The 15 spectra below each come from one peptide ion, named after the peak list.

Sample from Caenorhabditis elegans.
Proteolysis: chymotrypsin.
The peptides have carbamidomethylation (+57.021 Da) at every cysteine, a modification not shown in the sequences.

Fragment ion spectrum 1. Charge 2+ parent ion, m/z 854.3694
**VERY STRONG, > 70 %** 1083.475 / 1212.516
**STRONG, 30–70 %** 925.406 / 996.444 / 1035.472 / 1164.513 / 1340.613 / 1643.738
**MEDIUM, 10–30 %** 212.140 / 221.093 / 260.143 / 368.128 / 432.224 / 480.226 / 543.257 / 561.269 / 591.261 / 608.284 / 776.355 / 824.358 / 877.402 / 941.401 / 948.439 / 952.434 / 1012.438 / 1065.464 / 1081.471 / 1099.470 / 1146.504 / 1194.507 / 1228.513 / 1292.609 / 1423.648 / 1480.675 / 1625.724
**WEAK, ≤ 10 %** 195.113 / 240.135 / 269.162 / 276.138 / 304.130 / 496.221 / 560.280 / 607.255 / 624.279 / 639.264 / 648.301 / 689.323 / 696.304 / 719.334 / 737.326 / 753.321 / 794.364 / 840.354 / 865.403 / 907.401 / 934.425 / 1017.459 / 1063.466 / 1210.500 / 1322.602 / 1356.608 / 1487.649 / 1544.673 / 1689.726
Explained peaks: y4 = 480.226 | y5 = 608.284 | y6 = 737.326 | y7 = 824.358 | y8 = 925.406 | y9 = 996.444 | y10 = 1083.475 | y11 = 1212.516 | y12 = 1340.613 | y13 = 1487.649 | y14 = 1544.673 | b2 = 221.093 | b3 = 368.128 | b4 = 496.221 | b11 = 1228.513 | y5-NH3 = 591.261 | y8-H2O = 907.401 | y10-H2O = 1065.464 | y11-H2O = 1194.507 | y12-H2O = 1322.602 | y13-CH4SO = 1423.648 | y14-CH4SO = 1480.675 | b3-CH4SO = 304.130 | b4-CH4SO = 432.224 | b5-CH4SO = 561.269 | b5-H2O = 607.255 | b6-CH4SO = 648.301 | b7-CH4SO = 719.334 | b11-CH4SO = 1164.513 | b11-H2O = 1210.500 | internal M(+15.99)K = 276.138
Peptide matches:
#1 YGM(+15.99)KESATSEQSSRM	high
Precursor error: +0.2 ppm | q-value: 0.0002 | Protein: F-ATPase gamma subunit (CELE_Y69A2AR.18, Q95XJ0)

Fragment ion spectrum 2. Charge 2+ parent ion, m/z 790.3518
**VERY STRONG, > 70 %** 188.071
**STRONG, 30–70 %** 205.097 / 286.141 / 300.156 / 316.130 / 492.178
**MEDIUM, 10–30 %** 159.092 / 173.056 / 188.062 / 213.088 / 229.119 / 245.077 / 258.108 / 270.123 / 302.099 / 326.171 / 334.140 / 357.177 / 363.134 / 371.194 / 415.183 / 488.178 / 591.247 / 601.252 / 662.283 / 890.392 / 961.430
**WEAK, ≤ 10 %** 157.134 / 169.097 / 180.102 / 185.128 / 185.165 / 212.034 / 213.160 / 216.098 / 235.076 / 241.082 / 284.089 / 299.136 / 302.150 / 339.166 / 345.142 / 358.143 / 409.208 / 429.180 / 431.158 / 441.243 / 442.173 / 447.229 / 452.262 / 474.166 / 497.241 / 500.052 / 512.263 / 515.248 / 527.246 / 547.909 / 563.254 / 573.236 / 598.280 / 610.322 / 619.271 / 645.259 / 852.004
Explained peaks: y1 = 205.097 | y2 = 334.140 | y5 = 619.271 | b2 = 235.076 | b3 = 363.134 | b4 = 492.178 | b5 = 591.247 | b6 = 662.283 | b8 = 890.392 | b9 = 961.430 | y2-H2O = 316.130 | y3-H2O = 431.158 | y4-H2O = 488.178 | b3-CH4SO = 299.136 | b4-H2O = 474.166 | b5-CH4SO = 527.246 | b5-H2O = 573.236 | b6-NH3 = 645.259 | a5 = 563.254 | internal GDE-H2O = 284.089 | internal LGD = 286.141 | internal EVA = 300.156 | internal GDE = 302.099 | internal QEV-H2O = 339.166 | internal SQE = 345.142 | internal QEV = 357.177 | internal AIDA = 371.194 | internal LGDE = 415.183 | imm(W) = 159.092
Peptide matches:
#1 M(+15.99)SQEVAIDALGDEW	high
Precursor error: +1.2 ppm | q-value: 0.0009 | Protein: Small ribosomal subunit protein eS6 (rps-6, Q9NEN6)

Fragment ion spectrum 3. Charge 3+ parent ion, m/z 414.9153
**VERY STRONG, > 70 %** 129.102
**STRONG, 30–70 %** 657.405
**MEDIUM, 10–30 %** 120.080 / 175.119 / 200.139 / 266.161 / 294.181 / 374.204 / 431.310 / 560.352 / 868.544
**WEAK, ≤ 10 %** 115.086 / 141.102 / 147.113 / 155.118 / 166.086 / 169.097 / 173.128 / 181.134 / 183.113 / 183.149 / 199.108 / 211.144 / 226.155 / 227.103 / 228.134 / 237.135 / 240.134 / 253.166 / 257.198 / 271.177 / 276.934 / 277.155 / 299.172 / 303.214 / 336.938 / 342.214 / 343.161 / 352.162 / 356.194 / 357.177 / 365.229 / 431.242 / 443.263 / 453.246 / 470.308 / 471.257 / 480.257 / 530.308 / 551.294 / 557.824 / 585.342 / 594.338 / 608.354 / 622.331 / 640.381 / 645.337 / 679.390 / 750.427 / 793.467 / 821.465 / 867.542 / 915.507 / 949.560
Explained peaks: y1 = 166.086 | y2 = 294.181 | y3 = 431.242 | y4 = 530.308 | y5 = 645.337 | y8 = 915.507 | y10++ = 557.824 | b2 = 200.139 | b5 = 470.308 | b9 = 949.560 | y2-NH3 = 277.155 | b2-NH3 = 183.113 | imm(F) = 120.080
Peptide matches:
#1 KAKAAKDVHKF	high
Precursor error: -0.3 ppm | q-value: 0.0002 | Protein: Mitochondrial carrier (mtch-1, H2KYJ5)

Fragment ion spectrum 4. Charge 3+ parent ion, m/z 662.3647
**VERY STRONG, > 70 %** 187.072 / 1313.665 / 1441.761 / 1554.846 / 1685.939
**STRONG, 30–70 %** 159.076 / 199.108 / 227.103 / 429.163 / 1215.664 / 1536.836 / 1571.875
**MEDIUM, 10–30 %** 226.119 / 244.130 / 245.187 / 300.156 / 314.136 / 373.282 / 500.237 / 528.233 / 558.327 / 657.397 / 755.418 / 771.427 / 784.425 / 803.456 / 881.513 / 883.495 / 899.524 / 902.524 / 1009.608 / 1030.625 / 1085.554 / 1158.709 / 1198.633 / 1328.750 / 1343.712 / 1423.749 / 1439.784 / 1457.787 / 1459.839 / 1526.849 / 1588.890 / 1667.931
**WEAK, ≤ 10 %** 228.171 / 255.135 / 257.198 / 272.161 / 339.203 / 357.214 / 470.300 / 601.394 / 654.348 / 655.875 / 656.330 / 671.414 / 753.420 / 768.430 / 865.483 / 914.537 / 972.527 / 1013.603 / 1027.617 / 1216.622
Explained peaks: y2 = 245.187 | y3 = 373.282 | y5 = 601.394 | y7 = 803.456 | y8 = 902.524 | y9 = 1030.625 | y10 = 1158.709 | y13 = 1459.839 | y14 = 1588.890 | y15 = 1685.939 | b2 = 187.072 | b3 = 300.156 | y4-H2O = 470.300 | y15-H2O = 1667.931 | a2 = 159.076 | a3 = 272.161 | internal PES = 314.136 | internal LDK = 357.214 | internal PESD = 429.163 | internal PESDV = 528.233 | internal PESDVK = 656.330
Peptide matches:
#1 DALPESDVKKVSDLDKLL	high
Precursor error: -0.3 ppm | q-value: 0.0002 | Protein: Coiled-coil domain-containing protein 51 (CELE_ZC477.3, H2KZ70)

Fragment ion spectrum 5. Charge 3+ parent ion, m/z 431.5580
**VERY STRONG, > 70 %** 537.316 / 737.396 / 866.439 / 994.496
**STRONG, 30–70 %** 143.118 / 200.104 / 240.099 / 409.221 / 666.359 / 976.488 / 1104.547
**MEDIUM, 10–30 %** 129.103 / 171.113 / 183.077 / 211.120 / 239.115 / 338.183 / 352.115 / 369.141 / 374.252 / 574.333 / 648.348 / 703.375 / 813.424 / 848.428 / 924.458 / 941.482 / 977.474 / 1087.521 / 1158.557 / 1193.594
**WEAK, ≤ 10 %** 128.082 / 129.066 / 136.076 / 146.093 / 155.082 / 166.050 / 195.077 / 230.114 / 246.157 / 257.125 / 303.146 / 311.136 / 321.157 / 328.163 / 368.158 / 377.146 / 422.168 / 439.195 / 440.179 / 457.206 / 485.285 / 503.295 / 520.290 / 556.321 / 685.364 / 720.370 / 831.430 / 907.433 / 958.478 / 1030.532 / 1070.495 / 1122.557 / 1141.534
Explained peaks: y2 = 338.183 | y3 = 409.221 | y4 = 537.316 | y5 = 666.359 | y6 = 737.396 | y7 = 866.439 | y8 = 994.496 | y9 = 1122.557 | y10 = 1193.594 | b2 = 171.113 | y2-NH3 = 321.157 | y4-NH3 = 520.290 | y5-H2O = 648.348 | y6-NH3 = 720.370 | y7-H2O = 848.428 | y8-H2O = 976.488 | y8-NH3 = 977.474 | y9-H2O = 1104.547 | a2 = 143.118 | internal AQ = 200.104 | internal QQ = 257.125 | internal AQQ = 328.163 | internal AQQE = 457.206 | internal EKAR = 485.285 | imm(Y) = 136.076
Peptide matches:
#1 VAQQEAEKARY	high
Precursor error: +0.1 ppm | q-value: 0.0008 | Protein: Mitochondrial prohibitin complex protein 1 (phb-1, Q9BKU4)

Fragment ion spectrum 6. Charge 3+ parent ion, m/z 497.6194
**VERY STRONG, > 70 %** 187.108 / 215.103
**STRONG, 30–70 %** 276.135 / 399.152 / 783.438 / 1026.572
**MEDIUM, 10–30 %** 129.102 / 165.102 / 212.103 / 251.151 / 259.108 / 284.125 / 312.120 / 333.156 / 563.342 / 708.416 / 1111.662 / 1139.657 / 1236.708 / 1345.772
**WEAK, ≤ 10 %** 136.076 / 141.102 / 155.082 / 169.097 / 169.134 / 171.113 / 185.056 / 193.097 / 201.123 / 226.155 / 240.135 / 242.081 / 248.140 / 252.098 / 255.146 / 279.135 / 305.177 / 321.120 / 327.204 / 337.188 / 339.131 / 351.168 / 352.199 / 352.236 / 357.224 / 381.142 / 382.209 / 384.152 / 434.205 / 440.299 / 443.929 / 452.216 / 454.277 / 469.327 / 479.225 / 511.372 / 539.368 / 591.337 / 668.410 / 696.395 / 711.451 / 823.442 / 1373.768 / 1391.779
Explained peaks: y2 = 255.146 | y3 = 352.199 | y6 = 708.416 | y7 = 823.442 | b4 = 440.299 | b5 = 539.368 | b6 = 668.410 | b7 = 783.438 | b9 = 1026.572 | b10 = 1139.657 | b11 = 1236.708 | b12 = 1373.768 | b3-NH3 = 352.236 | a5 = 511.372 | a10 = 1111.662 | a12 = 1345.772 | internal SRL = 357.224 | internal SRLP = 454.277
Peptide matches:
#1 IRVAVEDSRLPHV	high
Precursor error: -0.1 ppm | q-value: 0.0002

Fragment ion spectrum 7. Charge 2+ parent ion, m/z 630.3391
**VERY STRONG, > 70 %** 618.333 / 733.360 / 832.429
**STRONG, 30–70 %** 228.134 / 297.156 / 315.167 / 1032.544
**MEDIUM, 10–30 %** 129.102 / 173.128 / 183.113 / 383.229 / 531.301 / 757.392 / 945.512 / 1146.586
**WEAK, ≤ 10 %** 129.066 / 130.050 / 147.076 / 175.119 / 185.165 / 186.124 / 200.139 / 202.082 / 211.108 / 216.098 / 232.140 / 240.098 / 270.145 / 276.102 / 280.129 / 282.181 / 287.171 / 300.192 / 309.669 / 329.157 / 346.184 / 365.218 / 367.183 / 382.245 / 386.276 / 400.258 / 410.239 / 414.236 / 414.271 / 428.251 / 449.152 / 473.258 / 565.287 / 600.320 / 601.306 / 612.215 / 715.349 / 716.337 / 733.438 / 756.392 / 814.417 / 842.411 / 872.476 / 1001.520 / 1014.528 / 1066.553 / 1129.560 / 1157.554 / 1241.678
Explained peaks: y1 = 175.119 | y2 = 232.140 | y3 = 346.184 | y5 = 531.301 | y6 = 618.333 | y6++ = 309.669 | y7 = 733.360 | y7++ = 367.183 | y8 = 832.429 | y9 = 945.512 | y9++ = 473.258 | y10 = 1032.544 | y11 = 1146.586 | b2 = 228.134 | b3 = 315.167 | b4 = 428.251 | y3-NH3 = 329.157 | y6-H2O = 600.320 | y6-NH3 = 601.306 | y7-H2O = 715.349 | y7-NH3 = 716.337 | y8-H2O = 814.417 | y10-H2O = 1014.528 | y11-NH3 = 1129.560 | y11-NH3++ = 565.287 | b2-NH3 = 211.108 | b3-H2O = 297.156 | b4-H2O = 410.239 | a2 = 200.139 | a3 = 287.171 | a4 = 400.258 | internal GK = 186.124 | internal NS = 202.082 | internal SLV-H2O = 282.181 | internal SLV = 300.192 | internal NSLV = 414.236
Peptide matches:
#1 LNSLVDSGKNGR	high
Precursor error: +0.5 ppm | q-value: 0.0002 | Protein: Probable 3-hydroxyacyl-CoA dehydrogenase B0272.3 (B0272.3, P41938)

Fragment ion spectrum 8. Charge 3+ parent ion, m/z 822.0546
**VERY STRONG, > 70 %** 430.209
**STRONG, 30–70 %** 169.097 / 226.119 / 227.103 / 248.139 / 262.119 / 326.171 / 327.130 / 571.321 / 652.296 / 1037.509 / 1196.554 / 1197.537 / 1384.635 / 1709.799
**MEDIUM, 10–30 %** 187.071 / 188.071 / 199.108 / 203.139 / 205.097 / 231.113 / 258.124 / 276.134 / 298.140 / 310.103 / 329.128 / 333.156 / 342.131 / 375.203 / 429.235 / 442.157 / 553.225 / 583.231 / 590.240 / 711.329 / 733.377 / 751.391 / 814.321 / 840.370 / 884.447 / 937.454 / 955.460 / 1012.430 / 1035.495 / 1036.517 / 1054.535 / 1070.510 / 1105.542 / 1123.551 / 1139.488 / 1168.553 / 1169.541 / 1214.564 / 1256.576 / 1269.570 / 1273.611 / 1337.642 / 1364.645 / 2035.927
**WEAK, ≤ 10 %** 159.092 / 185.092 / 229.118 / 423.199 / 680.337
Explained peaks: y2 = 203.139 | y4 = 429.235 | b6 = 571.321 | b9 = 884.447 | b11 = 1070.510 | b13 = 1256.576 | b14 = 1384.635 | b17 = 1709.799 | b20 = 2035.927 | internal PEA = 298.140 | internal PLD = 326.171 | internal DPN = 327.130 | internal DPE = 342.131 | internal DPND = 442.157 | internal PNDPE = 553.225 | internal PLDPND = 652.296
Peptide matches:
#1 KKAGADPSEGEGEQPLDPNDPEAL	fairly high
Precursor error: +0.7 ppm | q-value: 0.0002 | Protein: Putative peroxisomal biogenesis factor 19 (prx-19, P34453)

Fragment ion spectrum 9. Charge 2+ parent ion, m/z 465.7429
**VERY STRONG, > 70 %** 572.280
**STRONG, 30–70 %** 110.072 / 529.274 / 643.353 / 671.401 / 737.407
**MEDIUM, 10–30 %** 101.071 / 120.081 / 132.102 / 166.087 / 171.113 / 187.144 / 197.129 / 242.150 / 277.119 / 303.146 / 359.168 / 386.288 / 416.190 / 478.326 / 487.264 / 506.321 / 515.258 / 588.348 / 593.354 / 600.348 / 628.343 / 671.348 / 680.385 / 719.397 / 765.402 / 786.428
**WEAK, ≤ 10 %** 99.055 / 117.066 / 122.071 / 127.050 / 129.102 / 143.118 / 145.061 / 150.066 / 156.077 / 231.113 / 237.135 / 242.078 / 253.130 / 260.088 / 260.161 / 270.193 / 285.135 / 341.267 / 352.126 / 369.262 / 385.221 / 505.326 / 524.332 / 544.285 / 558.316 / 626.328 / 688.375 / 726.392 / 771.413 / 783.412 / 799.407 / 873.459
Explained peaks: y1 = 166.087 | y2 = 303.146 | y4 = 558.316 | y5 = 671.401 | y6 = 786.428 | y7 = 873.459 | b2 = 145.061 | b3 = 260.088 | b5 = 529.274 | b6 = 628.343 | b7 = 765.402 | y2-H2O = 285.135 | b2-H2O = 127.050 | b3-H2O = 242.078 | a2 = 117.066 | a6 = 600.348 | a7 = 737.407 | internal LRV = 369.262 | internal DLR = 385.221 | internal LRVH = 506.321 | imm(H) = 110.072 | imm(F) = 120.081
Peptide matches:
#1 GSDLRVHF	high
Precursor error: -0.7 ppm | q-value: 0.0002 | Protein: Large ribosomal subunit protein uL22 (rpl-17, Q9BL19)

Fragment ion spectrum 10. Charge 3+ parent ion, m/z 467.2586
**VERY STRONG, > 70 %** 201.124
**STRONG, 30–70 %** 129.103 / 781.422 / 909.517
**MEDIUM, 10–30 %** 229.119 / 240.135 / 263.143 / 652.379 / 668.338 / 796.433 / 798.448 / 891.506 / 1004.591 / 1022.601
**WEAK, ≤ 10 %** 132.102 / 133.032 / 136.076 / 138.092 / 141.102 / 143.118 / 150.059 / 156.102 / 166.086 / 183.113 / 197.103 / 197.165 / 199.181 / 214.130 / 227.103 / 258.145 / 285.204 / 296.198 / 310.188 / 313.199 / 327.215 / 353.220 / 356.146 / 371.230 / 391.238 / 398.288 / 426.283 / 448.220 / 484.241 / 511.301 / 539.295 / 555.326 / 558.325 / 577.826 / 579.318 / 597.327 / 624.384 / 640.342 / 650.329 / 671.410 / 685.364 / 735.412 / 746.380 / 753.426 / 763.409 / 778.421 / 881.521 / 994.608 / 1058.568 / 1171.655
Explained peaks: y1 = 150.059 | y2 = 263.143 | y3 = 391.238 | y6 = 746.380 | y9 = 1058.568 | y10 = 1171.655 | b2 = 229.119 | b5 = 555.326 | a2 = 201.124 | internal GRV = 313.199 | internal IGR = 327.215 | internal EKL-H2O = 353.220 | internal PEE = 356.146 | internal EKL = 371.230 | internal IGRV = 426.283 | internal PEEK = 484.241 | internal PEEKL = 597.327
Peptide matches:
#1 DLIGRVPEEKLM	high
Precursor error: -0.1 ppm | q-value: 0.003

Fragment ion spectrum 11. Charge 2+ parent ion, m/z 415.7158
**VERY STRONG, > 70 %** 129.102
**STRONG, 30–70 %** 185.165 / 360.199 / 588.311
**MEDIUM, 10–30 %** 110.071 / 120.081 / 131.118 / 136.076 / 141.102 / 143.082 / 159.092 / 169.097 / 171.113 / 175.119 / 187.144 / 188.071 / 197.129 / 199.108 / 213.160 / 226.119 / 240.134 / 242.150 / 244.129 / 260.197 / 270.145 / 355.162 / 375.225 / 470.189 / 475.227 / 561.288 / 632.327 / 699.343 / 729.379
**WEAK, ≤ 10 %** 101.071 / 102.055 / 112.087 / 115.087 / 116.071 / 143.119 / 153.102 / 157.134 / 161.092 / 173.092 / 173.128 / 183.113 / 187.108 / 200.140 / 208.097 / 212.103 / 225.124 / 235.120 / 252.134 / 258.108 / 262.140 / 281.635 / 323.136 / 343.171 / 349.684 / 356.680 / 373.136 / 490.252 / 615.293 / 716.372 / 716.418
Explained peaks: y2 = 260.197 | y3 = 375.225 | y4 = 490.252 | y5 = 561.288 | y6 = 632.327 | y7 = 729.379 | b2 = 199.108 | b3 = 270.145 | y7-NH3++ = 356.680 | b3-H2O = 252.134 | a2 = 171.113 | a3 = 242.150
Peptide matches:
#1 TPAADDKL	high
Precursor error: -1.3 ppm | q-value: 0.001 | Protein: SAP domain-containing protein (CELE_Y53G8AR.6, Q9N3G0)

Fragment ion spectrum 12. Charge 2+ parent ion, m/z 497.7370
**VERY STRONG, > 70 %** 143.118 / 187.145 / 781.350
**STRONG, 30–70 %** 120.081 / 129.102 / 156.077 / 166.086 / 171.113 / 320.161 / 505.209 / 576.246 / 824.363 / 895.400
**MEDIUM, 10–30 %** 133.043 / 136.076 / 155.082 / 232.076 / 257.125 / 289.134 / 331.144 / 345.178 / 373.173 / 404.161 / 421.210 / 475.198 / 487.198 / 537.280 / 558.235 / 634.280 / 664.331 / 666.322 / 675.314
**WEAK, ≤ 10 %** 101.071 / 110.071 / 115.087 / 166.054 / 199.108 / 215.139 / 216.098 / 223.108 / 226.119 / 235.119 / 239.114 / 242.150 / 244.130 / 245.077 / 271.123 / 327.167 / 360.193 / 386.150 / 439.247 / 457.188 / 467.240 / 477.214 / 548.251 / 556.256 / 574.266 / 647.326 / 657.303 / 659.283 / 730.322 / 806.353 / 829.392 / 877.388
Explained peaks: y1 = 166.086 | y2 = 223.108 | y3 = 320.161 | y4 = 421.210 | y6 = 664.331 | y7 = 824.363 | y8 = 895.400 | b2 = 171.113 | b3 = 331.144 | b5 = 574.266 | b6 = 675.314 | b8 = 829.392 | y7-H2O = 806.353 | y8-H2O = 877.388 | b5-H2O = 556.256 | b6-H2O = 657.303 | a2 = 143.118 | internal KDT-H2O = 327.167 | internal KDT = 345.178 | internal CKD = 404.161 | internal ACKD = 475.198 | internal CKDT = 505.209 | imm(F) = 120.081 | imm(C(cam)) = 133.043
Peptide matches:
#1 VACKDTPGF	high
Precursor error: +0.5 ppm | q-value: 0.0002 | Protein: Probable 3-hydroxyacyl-CoA dehydrogenase B0272.3 (B0272.3, P41938)

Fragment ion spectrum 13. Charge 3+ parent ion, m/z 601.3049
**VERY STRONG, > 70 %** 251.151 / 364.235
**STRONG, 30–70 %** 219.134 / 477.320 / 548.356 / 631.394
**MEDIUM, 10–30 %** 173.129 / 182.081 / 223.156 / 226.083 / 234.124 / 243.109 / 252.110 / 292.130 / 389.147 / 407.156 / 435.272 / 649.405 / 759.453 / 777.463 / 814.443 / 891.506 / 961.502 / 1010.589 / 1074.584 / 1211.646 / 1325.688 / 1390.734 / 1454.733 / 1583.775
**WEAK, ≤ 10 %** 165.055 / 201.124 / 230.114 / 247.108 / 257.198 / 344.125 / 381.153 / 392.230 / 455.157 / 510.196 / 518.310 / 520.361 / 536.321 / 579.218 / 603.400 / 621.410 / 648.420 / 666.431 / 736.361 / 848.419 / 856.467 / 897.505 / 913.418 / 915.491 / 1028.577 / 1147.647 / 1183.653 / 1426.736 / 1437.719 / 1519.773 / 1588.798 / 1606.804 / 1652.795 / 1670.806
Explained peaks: y2 = 219.134 | b2 = 257.198 | b7 = 848.419 | b8 = 961.502 | b9 = 1074.584 | b10 = 1211.646 | b11 = 1325.688 | b12 = 1454.733 | b13 = 1583.775 | b14 = 1670.806 | y2-H2O = 201.124 | b8-CH4SO = 897.505 | b9-CH4SO = 1010.589 | b10-CH4SO = 1147.647 | b12-CH4SO = 1390.734 | b13-CH4SO = 1519.773 | b14-CH4SO = 1606.804 | b14-H2O = 1652.795 | a10 = 1183.653 | a12 = 1426.736 | internal ILH = 364.235 | internal HNE = 381.153 | internal HNEE = 510.196
Peptide matches:
#1 KKTM(+15.99)VDEILHNEESL	high
Precursor error: +0.1 ppm | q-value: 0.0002 | Protein: Fcf2 pre-rRNA processing C-terminal domain-containing protein (CELE_Y49F6B.2, Q9N4U1)

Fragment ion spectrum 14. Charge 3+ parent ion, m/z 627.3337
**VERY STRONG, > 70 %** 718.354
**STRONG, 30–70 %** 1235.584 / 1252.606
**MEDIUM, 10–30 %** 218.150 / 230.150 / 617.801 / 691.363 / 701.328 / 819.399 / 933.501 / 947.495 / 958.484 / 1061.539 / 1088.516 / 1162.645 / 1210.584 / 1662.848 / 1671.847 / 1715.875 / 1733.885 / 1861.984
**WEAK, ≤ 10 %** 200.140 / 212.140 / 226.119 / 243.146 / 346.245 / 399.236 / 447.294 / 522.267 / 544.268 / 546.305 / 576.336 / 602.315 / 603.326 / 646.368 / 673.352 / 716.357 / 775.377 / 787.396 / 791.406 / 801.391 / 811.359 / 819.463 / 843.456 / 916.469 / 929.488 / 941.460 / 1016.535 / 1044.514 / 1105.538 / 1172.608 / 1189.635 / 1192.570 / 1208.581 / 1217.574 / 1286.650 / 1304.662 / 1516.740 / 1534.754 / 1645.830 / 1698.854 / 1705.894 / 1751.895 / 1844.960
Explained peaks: y2 = 218.150 | y3 = 346.245 | y4 = 447.294 | y5 = 576.336 | y6 = 691.363 | y7 = 819.463 | y8 = 933.501 | y10 = 1162.645 | b3 = 399.236 | b4 = 546.305 | b5 = 603.326 | b6 = 718.354 | b7 = 819.399 | b8 = 947.495 | b9 = 1061.539 | b10 = 1189.635 | b11 = 1304.662 | b13 = 1534.754 | b14 = 1662.848 | b15 = 1733.885 | y2-H2O = 200.140 | y6-H2O = 673.352 | y8-NH3 = 916.469 | b6-NH3 = 701.328 | b7-H2O = 801.391 | b8-H2O = 929.488 | b9-NH3 = 1044.514 | b9-H2O++ = 522.267 | b10-NH3 = 1172.608 | b11-H2O = 1286.650 | b13-H2O = 1516.740 | b14-NH3 = 1645.830 | b15-H2O = 1715.875 | a7 = 791.406 | a15 = 1705.894 | internal TK-H2O = 212.140 | internal TK = 230.150 | internal KN = 243.146
Peptide matches:
#1 RIEFGDTKNKDETKAK	high
Precursor error: -0.4 ppm | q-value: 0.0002 | Protein: Mitochondrial carrier (mtch-1, H2KYJ5)

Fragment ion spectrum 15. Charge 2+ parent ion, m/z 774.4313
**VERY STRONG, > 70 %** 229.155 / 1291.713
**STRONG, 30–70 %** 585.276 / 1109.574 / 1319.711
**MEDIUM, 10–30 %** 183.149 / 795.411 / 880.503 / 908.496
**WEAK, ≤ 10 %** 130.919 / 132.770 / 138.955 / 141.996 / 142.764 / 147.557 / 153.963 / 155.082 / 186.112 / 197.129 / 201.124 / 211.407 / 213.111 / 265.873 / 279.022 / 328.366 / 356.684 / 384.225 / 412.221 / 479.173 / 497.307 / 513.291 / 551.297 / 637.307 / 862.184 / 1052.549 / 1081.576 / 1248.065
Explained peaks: y2 = 229.155 | b5 = 585.276 | b7 = 795.411 | b8 = 908.496 | b10 = 1052.549 | b11 = 1109.574 | b13 = 1319.711 | a8 = 880.503 | a11 = 1081.576 | a13 = 1291.713 | internal GP = 155.082 | internal IS = 201.124
Peptide matches:
#1 ARQNDPLISGGPLPL	fairly high
Precursor error: +0.8 ppm | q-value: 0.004 | Protein: Uncharacterized protein (lin-37, Q23482)